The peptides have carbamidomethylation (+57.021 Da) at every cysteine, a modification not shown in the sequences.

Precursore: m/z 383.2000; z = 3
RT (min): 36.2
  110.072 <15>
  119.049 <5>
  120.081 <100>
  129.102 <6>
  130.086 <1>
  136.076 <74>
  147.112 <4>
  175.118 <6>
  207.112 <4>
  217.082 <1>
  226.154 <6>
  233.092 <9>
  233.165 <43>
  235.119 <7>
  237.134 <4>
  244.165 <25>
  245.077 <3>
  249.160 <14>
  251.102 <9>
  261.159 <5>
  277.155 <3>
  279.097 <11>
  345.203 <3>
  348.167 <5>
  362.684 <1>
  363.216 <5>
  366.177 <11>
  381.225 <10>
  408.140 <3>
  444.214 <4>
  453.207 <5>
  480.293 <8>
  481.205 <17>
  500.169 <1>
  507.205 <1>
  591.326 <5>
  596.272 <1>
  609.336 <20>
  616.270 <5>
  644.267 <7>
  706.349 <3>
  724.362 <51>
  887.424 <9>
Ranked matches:
1. FLYDEVHPK	very likely
Modifications: none
Error: +6.3 ppm
Intensity explained: 91%
From protein: Twinfilin-2 (TWF2, Q6IBS0)
Location: 307-315
Species: Homo sapiens
Order not fixed by the main ion series: F1-L2
Marked peaks: y1+ = 147.11; y2+ = 244.17; y3+ = 381.23; y4+ = 480.29; y5+ = 609.34; y6+ = 724.36; y6++ = 362.68; y7+ = 887.42; y7++ = 444.21; b2+ = 261.16; y1-H2O+ = 129.10; y1-NH3+ = 130.09; y2-H2O+ = 226.15; y3-H2O+ = 363.22; y5-H2O+ = 591.33; y6-H2O+ = 706.35; a2+ = 233.17; internal DE-CO = 217.08; internal HP = 235.12; internal VH = 237.13; internal DE = 245.08; internal LY-CO = 249.16; internal YD-CO = 251.10; internal LY = 277.16; internal YD = 279.10; internal EVH-H2O = 348.17; internal EVH = 366.18; internal YDE = 408.14; internal DEVH = 481.21; internal YDEV = 507.21; imm. H = 110.07; imm. F = 120.08; imm. Y = 136.08

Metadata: The sample was obtained from Homo sapiens. MS2 fragmentation method: HCD.